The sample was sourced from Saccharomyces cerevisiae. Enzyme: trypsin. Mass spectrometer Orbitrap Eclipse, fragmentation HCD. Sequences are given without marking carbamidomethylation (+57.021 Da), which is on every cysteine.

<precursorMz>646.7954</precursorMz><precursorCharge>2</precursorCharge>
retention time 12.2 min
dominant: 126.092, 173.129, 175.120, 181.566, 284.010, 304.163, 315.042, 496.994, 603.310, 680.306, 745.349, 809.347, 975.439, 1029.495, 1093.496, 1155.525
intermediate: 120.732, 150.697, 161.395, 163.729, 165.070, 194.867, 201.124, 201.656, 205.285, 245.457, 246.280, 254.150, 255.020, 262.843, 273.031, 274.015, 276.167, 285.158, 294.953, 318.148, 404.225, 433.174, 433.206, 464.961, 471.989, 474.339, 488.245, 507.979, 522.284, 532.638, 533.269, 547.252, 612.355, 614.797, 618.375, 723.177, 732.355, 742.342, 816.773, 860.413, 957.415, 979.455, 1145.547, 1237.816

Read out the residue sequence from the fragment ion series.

For precursor m/z 646.7954 and charge 2+: neutral mass 1291.576 Da.

y ladder, read from the C-terminal end, beginning with water plus a proton (19.018):
y1 175.120: +156.102 = R
y2 304.163: +129.043 = E
y3 433.206: +129.043 = E
y? 603.310: +170.104 = possibly A + V, or G + L/I
y? 732.355: +129.045 = E
y? 860.413: +128.058 = Q
y? 975.439: +115.026 = D
y? 1145.547: +170.108 = possibly A + V, or G + L/I
Taking the last y ion from MH+ leaves 147.04 = M(+15.99)

Here is the b series, read from the N-terminus and starting from a proton (1.007):
b? 318.148: +317.141 = a stretch of undetermined residues
b? 433.174: +115.026 = D

Combined: M[Oxidation]{170.108}DQE{170.104}EER. These steps give only the mass of each gap.

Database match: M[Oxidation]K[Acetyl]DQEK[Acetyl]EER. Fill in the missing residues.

Gap 170.108 -> K[Acetyl] (170.106)
Gap 170.104 -> K[Acetyl] (170.106)
The peptide's calculated mass is 1291.571 Da.

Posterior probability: 90%
Explained peaks: imm K(ac)-NH3 = 126.09 | y1 = 175.12 | b2-CH4SO = 254.15 | y2 = 304.16 | b2 = 318.15 | b3 = 433.17 | y3 = 433.21 | y4 = 603.31 | parent-CH4SO^2+ = 614.80 | y5 = 732.36 | y6 = 860.41 | y7 = 975.44 | y8 = 1145.55